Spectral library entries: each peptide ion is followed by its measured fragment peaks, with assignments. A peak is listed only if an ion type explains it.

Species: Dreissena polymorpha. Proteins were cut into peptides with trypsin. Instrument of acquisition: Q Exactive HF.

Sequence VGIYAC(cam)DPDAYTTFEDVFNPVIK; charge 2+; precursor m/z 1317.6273
(197.129,2259) internal PV
(235.107,2489) internal YA
(260.197,2478) y2+
(270.181,5883) b3+
(276.064,3347) internal C(cam)D
(284.123,1600) internal PDA
(334.175,4143) internal GIY
(347.101,2129) internal AC(cam)D
(433.245,943) b4+
(447.188,1015) internal PDAY
(456.318,9999) y4+
(476.286,2340) a5+
(504.283,2467) b5+
(510.167,3747) internal YAC(cam)D
(570.363,4538) y5+
(717.424,3418) y6+
(779.340,2827) b7+
(816.502,2439) y7+
(931.530,2074) y8+
(1060.563,2270) y9+
(1207.632,2424) y10+
(1308.680,3701) y11+
(1409.733,5854) y12+
(1572.792,3213) y13+
(1643.827,1755) y14+
(1855.917,8891) y16+
(1970.928,893) y17+
(2130.977,2055) y18+
Est. probability: 0.99

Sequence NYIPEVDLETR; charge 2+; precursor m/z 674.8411
(102.056,433) E immonium
(136.076,3899) Y immonium
(175.119,989) y1+
(199.108,622) internal PE-CO
(201.123,470) internal EV-CO
(227.102,1028) internal PE
(229.119,491) internal EV
(250.119,7577) a2+
(276.167,1576) y2+
(278.113,4001) b2+
(373.187,663) b3-H2O+
(374.170,464) b3-NH3+
(391.198,2724) b3+
(441.198,617) internal PEVD
(479.745,795) y8++
(518.294,1769) y4+
(633.326,565) y5+
(732.391,1278) y6+
(861.440,720) y7+
(958.484,9999) y8+
(1071.572,882) y9+
Est. probability: 0.99

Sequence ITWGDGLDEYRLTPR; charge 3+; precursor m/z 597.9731
(136.076,6948) Y immonium
(159.092,8051) W immonium
(175.119,4377) y1+
(187.145,4104) a2+
(197.128,859) b2-H2O+
(215.140,1820) b2+
(255.146,1824) y2-NH3+
(272.171,988) y2+
(403.239,1129) y6++
(408.142,691) internal DEY
(467.759,3960) y7++
(610.326,9999) y10++
(667.841,2153) y11++
(696.350,5805) y12++
(789.392,6533) y13++
(839.917,3852) y14++
(1032.514,911) y8-NH3+
Est. probability: 0.99

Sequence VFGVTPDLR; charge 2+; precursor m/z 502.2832
(70.066,6606) P immonium
(72.081,6738) V immonium
(86.097,7695) L/I immonium
(120.081,9999) F immonium
(175.119,3530) y1+
(201.122,276) internal VT
(205.097,432) internal FG
(219.149,7616) a2+
(247.143,2495) b2+
(258.142,258) internal GVT
(271.176,304) y2-NH3+
(288.203,8622) y2+
(304.163,5380) b3+
(483.257,717) y4-NH3+
(500.280,1296) y4+
(601.329,2502) b6+
(700.399,1057) y6+
(757.420,8720) y7+
(904.484,1177) y8+
Est. probability: 0.99